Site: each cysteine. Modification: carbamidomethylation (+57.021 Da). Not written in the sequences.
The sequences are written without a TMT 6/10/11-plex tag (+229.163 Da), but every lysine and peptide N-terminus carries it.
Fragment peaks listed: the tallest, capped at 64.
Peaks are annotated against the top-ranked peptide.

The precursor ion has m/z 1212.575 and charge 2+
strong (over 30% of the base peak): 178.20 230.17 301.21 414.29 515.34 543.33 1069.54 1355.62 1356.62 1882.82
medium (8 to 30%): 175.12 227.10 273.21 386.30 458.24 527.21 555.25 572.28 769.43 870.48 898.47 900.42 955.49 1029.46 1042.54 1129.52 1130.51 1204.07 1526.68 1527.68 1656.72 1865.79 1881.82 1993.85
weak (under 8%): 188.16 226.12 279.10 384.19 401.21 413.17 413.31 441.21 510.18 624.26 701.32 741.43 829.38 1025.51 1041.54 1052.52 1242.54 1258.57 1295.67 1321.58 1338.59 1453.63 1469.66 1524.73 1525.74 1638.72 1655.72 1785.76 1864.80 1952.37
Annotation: y(1) +R (175.12), y(3) +PE (401.21), y(4) +G (458.24), y(5) +N (572.28), y(6) +E (701.32), y(7) +Q (829.38), y(8) +A (900.42), y(9) +E (1029.46), y(10) +T (1130.51), y(11) +Q (1258.57), y(12) +P (1355.62), y(13) +N (1469.66), y(14) +G (1526.68), y(15) +E (1655.72), y(17) +PE (1881.82), b(1) +A (301.21), b(2) +L (414.29), b(3) +E (543.33), b(5) +PE (769.43), b(6) +E (898.47), b(7) +G (955.49), b(8) +N (1069.54), b(12) (1524.73), y(3)-NH3 (384.19), y(4)-NH3 (441.21), y(5)-NH3 (555.25), y(12)-NH3 (1338.59), y(17)-NH3 (1864.80), y(18)-NH3 (1993.85), b(8)-NH3 (1052.52), a(1) (273.21), a(2) (386.30), a(3) (515.34), a(5) (741.43), a(6) (870.48), a(8) (1041.54), parent-NH3++ (1204.07), internal PQ (226.12), internal EP (227.10), internal PEEG (413.17), internal PEEGN (527.21), internal PEEGNP (624.26), whole tag (230.17), a(8) M+1 (1042.54), y(12) M+1 (1356.62), b(12) M+1 (1525.74), y(14) M+1 (1527.68), y(17)-NH3 M+1 (1865.79)
Candidates, best first:
1. ALEPEEGNPQTEAQENGPER - secure
Mods: only the fixed ones | Calculated mass: 2423.1404 Da | Bonds covered: 17 of 19 | Protein match: 17S U2 SnRNP complex component HTATSF1 (Htatsf1, Q8BGC0) | Position in protein: 481-500 | Species: Mus musculus | Observed mass: 2423.135 Da

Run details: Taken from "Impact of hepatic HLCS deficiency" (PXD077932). Material from Mus musculus was analysed. The sample: run type: fraction series; material: liver; genotype: Hlcs floxed; time: 24 h fasted; tmt mix: eGFP-injected control and iCre-injected Hlcs liver knockout; fraction: 18. The proteins were cleaved with trypsin. Spectra from Orbitrap Fusion Lumos, fragmentation method HCD.